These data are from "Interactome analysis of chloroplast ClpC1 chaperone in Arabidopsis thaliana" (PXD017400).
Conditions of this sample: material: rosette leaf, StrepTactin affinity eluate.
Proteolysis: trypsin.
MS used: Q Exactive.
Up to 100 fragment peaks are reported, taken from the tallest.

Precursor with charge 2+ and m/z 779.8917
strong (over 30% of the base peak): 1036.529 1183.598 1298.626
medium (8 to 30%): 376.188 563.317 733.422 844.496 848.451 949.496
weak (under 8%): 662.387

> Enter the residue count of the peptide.
The peptide has 14 residues.

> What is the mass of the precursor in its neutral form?
Computed: 1557.769 Da. Method: (m/z − 1.00728) × 2.

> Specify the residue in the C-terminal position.
Residue: arginine (R).

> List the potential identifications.
FIDFSTDAVSLSTR
ID confidence: secure, 99%
Competing matches: -

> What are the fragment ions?
  376.188 b3
  563.317 y5
  662.387 y6
  733.422 y7
  848.451 y8
  949.496 y9
  1036.529 y10
  1183.598 y11
  1298.626 y12

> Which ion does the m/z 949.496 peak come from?
m/z 949.496 corresponds to y9, i.e. the last 9 residues (TDAVSLSTR), charge 1+.